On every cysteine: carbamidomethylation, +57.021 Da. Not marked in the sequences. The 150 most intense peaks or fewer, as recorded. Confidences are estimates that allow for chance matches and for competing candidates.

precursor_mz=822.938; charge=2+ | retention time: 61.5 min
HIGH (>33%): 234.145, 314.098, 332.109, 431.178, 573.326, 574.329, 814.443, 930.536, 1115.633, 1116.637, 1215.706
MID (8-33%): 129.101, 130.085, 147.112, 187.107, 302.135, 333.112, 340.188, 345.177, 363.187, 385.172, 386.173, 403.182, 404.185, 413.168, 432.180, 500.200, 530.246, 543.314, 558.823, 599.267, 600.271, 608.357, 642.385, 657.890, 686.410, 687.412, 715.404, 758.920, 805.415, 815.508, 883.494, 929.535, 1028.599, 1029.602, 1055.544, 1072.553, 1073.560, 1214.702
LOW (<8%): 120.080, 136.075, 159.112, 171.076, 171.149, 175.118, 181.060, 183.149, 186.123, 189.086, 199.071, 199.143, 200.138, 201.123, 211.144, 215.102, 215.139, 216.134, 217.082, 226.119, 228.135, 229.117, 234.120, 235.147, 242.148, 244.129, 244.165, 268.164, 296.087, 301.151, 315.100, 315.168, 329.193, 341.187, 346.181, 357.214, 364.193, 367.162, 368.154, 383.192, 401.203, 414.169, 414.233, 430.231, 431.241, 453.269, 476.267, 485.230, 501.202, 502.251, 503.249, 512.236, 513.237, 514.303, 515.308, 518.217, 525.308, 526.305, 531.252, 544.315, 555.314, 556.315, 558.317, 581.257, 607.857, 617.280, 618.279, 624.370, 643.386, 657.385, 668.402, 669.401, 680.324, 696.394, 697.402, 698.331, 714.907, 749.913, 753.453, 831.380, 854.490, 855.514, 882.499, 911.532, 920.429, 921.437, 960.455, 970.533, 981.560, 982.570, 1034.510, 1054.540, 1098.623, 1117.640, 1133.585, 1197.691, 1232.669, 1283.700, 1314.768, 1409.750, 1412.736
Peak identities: 147.11 -> y1, 234.15 -> y2, 363.19 -> y3, 476.27 -> y4, 573.33 -> y5, 686.41 -> y6, 929.54 -> y8, 1028.60 -> y9, 1115.63 -> y10, 558.32 -> y10++, 1214.70 -> y11, 607.86 -> y11++, 657.39 -> y12++, 714.91 -> y13++, 217.08 -> b2, 332.11 -> b3, 431.18 -> b4, 530.25 -> b5, 617.28 -> b6, 831.38 -> b8, 1072.55 -> b10, 129.10 -> y1-H2O, 130.09 -> y1-NH3, 216.13 -> y2-H2O, 345.18 -> y3-H2O, 555.31 -> y5-H2O, 668.40 -> y6-H2O, 911.53 -> y8-H2O, 749.91 -> y14-NH3++, 199.07 -> b2-H2O, 314.10 -> b3-H2O, 413.17 -> b4-H2O, 512.24 -> b5-H2O, 599.27 -> b6-H2O, 698.33 -> b7-H2O, 1054.54 -> b10-H2O, 189.09 -> a2, 403.18 -> a4, 502.25 -> a5, 159.11 -> int. VS-CO, 171.15 -> int. VV-CO, 183.15 -> int. LP-CO, 187.11 -> int. VS, 199.14 -> int. VV, 211.14 -> int. LP, 215.10 -> int. DV, 244.13 -> int. DK, 302.14 -> int. SDV, 340.19 -> int. PLE, 357.21 -> int. DKL, 401.20 -> int. SDVV, 430.23 -> int. SVDK, 453.27 -> int. LPLE, 235.15 -> y2 isotope, 315.10 -> b3-H2O isotope, 333.11 -> b3 isotope, 341.19 -> int. PLE isotope, 346.18 -> y3-H2O isotope, 364.19 -> y3 isotope, 404.19 -> a4 isotope, 414.17 -> b4-H2O isotope, 432.18 -> b4 isotope, 513.24 -> b5-H2O isotope, 531.25 -> b5 isotope, 574.33 -> y5 isotope, 669.40 -> y6-H2O isotope
Candidates:
1. ESDVVSVDKLPLESK, probability 99%
Modifications: none
Chemical formula: C71H121N17O27
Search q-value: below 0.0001
Measured neutral mass: 1643.861 Da

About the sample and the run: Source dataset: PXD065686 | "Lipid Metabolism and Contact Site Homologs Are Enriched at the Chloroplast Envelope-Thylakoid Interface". Organism(s): Lathyrus oleraceus. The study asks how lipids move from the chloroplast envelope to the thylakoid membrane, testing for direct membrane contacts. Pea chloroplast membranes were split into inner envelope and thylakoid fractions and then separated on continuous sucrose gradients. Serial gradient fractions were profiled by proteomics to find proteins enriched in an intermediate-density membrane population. Sample conditions: material: chloroplast membrane fraction; extract: sucrose gradient membrane fraction, in-gel tryptic digest. Cleaved with trypsin. The measurements were made on Orbitrap Eclipse.